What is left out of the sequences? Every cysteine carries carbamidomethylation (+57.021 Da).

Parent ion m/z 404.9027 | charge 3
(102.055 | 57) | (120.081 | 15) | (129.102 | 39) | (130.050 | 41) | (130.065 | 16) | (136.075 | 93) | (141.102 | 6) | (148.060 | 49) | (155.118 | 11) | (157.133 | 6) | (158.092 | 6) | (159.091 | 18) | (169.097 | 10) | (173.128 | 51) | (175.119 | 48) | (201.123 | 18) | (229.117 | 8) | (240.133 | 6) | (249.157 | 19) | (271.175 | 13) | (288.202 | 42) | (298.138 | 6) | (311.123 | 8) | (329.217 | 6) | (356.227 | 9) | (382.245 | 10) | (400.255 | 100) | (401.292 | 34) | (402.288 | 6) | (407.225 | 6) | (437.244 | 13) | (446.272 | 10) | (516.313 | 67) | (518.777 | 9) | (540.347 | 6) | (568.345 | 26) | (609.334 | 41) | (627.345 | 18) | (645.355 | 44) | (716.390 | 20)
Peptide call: KTVAPAEDILR (99%)
PTMs: none; Monoisotopic mass: 1211.6874 Da; Precursor error: -0.9 ppm; Share of listed intensity explained: 59%; Bonds covered: 7 of 10; Precursor neutral mass: 1211.686 Da
Ions assigned: 102.055 immonium E, 141.102 internal-AP-CO, 158.092 y1-NH3+, 169.097 internal-AP, 173.128 internal-TV-CO, 175.119 y1+, 201.123 internal-TV, 229.117 internal-DI, 240.133 internal-APA, 249.157 b5++, 271.175 y2-NH3+, 288.202 y2+, 298.138 internal-PAE, 329.217 b3+, 382.245 b4-H2O+, 400.255 b4+, 407.225 y7++, 516.313 y4+, 540.347 a6+, 568.345 b6+, 627.345 y5-H2O+, 645.355 y5+, 716.390 y6+

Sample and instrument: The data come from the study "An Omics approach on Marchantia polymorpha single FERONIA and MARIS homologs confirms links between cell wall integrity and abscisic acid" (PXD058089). This sample is of Marchantia polymorpha origin. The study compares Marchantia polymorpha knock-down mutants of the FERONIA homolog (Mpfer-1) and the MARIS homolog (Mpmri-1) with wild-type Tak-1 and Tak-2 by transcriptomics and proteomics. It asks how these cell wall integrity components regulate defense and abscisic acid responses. Experimental condition: run type: fraction series; material: thallus with rhizoids; pooled conditions: Tak-1, Tak-2, Mpfer-1, Mpmri-1; extract: strong cation exchange fractionation; fraction: SCX fraction 8. The enzyme used for digestion was trypsin. Instrument used: Q Exactive Plus. Fragmentation used: HCD.